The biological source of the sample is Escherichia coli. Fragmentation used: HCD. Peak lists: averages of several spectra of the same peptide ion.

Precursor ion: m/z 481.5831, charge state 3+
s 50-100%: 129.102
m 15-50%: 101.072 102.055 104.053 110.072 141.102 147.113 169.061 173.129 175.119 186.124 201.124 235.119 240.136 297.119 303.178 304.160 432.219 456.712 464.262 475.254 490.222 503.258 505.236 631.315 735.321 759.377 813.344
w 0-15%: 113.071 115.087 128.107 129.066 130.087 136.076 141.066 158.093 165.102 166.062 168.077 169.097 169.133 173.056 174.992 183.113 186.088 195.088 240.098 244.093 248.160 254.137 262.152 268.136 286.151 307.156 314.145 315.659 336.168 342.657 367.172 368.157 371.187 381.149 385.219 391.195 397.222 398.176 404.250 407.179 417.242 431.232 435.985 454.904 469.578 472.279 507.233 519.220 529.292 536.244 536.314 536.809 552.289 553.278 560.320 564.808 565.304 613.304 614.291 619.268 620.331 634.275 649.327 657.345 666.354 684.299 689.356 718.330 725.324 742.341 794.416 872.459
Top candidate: QGQAK(+58.01)LQQAEQR
Certainty: almost certain
Could also be: nothing close
Calculated mass: 1441.7274 Da | Backbone bonds with an ion: 9 of 11 | Protein: Exodeoxyribonuclease 7 small subunit (xseB, P0A8G9) | Position in protein: 48-59 | Order not shown by the fragments: Q1-G2, A4-K5
Identified fragments: 101.07 (a1), 102.06 (imm. E), 158.09 (a2), 168.08 (b2-H2O), 169.06 (b2-NH3), 175.12 (y1), 186.09 (b2), 297.12 (b3-NH3), 303.18 (y2), 307.16 (y5-H2O^2), 314.15 (b3), 367.17 (b4-H2O), 368.16 (b4-NH3), 371.19 (y6-H2O^2), 432.22 (y3), 503.26 (y4), 553.28 (b5-H2O), 565.30 (y9^2), 613.30 (y5-H2O), 614.29 (y5-NH3), 620.33 (y10-H2O^2), 631.32 (y5), 649.33 (y11-NH3^2), 666.35 (b6-H2O), 742.34 (y6-NH3), 759.38 (y6), 794.42 (b7-H2O), 872.46 (y7)